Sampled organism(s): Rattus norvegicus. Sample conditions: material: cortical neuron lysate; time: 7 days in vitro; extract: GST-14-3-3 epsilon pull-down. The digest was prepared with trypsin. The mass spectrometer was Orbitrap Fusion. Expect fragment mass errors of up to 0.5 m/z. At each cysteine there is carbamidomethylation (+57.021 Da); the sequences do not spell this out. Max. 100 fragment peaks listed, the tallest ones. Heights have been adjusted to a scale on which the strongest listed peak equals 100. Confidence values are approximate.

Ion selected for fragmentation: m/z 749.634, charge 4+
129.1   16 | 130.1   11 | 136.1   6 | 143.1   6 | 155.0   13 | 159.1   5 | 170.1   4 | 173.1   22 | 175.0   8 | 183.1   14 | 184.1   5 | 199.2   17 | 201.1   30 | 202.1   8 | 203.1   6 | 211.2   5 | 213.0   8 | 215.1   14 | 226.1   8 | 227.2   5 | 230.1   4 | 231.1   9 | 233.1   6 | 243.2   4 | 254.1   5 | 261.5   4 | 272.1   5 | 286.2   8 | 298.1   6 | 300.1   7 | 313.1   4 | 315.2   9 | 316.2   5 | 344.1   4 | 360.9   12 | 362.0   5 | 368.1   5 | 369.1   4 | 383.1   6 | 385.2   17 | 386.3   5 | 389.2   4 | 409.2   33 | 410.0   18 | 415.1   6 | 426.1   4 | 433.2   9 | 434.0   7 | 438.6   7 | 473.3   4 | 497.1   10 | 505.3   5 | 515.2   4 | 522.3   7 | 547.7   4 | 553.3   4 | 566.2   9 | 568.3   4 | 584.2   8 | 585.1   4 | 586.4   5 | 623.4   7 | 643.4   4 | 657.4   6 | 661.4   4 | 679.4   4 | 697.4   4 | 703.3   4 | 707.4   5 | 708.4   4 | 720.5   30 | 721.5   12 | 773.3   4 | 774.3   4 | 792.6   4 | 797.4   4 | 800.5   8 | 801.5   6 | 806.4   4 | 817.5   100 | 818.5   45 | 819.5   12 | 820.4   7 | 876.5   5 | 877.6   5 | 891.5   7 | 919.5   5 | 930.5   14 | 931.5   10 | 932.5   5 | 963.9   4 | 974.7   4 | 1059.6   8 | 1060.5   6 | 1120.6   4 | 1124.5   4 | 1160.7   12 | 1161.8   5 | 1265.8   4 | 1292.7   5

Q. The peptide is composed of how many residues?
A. Number of residues: 28.

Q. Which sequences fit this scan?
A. EAAENSLVAYKAASDIAMTELPPTHPIR (99%)

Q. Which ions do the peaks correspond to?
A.
* 136.1 = imm(Y)
* 173.1 = a2
* 183.1 = b2-H2O
* 201.1 = b2
* 254.1 = b3-H2O
* 272.1 = b3
* 360.9 = y6^2
* 383.1 = b4-H2O
* 385.2 = y3
* 386.3 = y3 13C
* 409.2 = y7^2
* 497.1 = b5-H2O
* 505.3 = y4-NH3
* 515.2 = b5
* 522.3 = y4
* 584.2 = b6-H2O
* 585.1 = b6-H2O 13C
* 623.4 = y5
* 720.5 = y6
* 721.5 = y6 13C
* 797.4 = b8-NH3
* 800.5 = y7-NH3
* 817.5 = y7
* 818.5 = y7 13C
* 930.5 = y8
* 931.5 = y8 13C
* 974.7 = y18^2
* 1059.6 = y9
* 1060.5 = y9 13C
* 1160.7 = y10
* 1161.8 = y10 13C

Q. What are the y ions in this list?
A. y3, y4, y5, y6, y7, y8, y9, y10 and y18.

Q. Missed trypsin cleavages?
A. Total missed: 1 (after K11).

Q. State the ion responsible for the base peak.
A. m/z 817.5 is y7: the last 7 residues (PPTHPIR), charge 1+.